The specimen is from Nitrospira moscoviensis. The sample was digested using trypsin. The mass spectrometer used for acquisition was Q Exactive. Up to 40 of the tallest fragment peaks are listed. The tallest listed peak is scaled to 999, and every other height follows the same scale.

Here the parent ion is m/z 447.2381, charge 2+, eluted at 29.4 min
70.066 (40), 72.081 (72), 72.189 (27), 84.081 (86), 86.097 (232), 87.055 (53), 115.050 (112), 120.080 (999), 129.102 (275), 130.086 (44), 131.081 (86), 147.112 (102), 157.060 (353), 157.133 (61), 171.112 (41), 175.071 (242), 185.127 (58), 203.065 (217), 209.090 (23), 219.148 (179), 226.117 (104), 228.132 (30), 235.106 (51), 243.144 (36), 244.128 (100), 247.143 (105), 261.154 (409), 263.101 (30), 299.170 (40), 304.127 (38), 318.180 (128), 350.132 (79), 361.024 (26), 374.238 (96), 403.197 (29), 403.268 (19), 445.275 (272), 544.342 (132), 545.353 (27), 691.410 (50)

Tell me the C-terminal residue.
Lysine, symbol K.

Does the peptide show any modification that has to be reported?
No, there is none to report.

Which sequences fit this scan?
1. SDFVAINK | very strong, 99%

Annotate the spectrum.
72.081 [immonium V], 84.081 [immonium K-17], 86.097 [immonium L/I], 87.055 [immonium N], 120.080 [immonium F], 129.102 [y1-18], 130.086 [y1-17], 147.112 [y1], 157.133 [internal AI-28], 171.112 [internal VA], 175.071 [a2], 185.127 [internal AI], 203.065 [b2], 219.148 [internal FV-28], 228.132 [internal IN], 235.106 [internal DF-28], 243.144 [y2-18], 244.128 [y2-17], 247.143 [internal FV], 261.154 [y2], 263.101 [internal DF], 299.170 [internal AIN], 318.180 [internal FVA], 350.132 [b3], 374.238 [y3], 445.275 [y4], 544.342 [y5], 691.410 [y6]

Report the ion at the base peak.
m/z 120.080 represents immonium F, namely the immonium ion of phenylalanine.

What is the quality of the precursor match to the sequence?
Theoretical m/z 447.2400; mass error -4.2 ppm.